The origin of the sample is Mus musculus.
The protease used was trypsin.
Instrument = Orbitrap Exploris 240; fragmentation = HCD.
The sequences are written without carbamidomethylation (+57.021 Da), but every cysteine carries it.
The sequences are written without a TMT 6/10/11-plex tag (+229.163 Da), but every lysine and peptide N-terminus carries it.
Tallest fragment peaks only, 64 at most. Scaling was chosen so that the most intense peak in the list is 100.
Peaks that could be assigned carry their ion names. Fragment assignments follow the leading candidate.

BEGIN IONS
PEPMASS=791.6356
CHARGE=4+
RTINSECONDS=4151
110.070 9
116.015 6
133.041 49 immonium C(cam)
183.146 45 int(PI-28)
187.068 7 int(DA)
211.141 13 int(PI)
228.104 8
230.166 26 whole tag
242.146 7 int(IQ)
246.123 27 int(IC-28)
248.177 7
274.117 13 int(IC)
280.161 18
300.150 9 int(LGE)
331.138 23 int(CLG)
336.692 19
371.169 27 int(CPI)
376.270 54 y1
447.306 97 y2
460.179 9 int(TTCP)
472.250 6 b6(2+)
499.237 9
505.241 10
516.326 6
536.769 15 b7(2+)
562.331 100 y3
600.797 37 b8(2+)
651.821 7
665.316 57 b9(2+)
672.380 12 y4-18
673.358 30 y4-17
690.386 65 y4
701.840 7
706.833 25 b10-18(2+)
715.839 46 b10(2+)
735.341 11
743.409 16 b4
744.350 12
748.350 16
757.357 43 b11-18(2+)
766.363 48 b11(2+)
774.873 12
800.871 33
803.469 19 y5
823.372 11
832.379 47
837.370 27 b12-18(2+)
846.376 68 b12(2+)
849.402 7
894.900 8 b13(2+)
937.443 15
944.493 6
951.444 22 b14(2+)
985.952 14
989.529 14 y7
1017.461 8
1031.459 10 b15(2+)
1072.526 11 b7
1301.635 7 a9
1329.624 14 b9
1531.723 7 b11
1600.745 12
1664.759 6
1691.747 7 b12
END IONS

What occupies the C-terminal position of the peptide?
K, that is, lysine.

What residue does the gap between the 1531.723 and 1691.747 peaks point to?
Peak-to-peak difference 160.024; matches cysteine (C) with carbamidomethylation, residue mass 160.031.

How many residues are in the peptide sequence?
Its length is 23 residues.

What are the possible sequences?
LREDAEEQETTCPICLGEIQN[+0.9840]AK - 0.99

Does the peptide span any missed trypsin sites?
After R2; 1 in total.

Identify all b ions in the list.
b4, b6, b7, b8, b9, b10, b11, b12, b13, b14 and b15.

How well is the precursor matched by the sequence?
Calc. m/z 791.6467, error -14.1 ppm.

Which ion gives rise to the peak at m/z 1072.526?
Assignment for m/z 1072.526: b7, i.e. the first 7 residues (LREDAEE), charge 1+.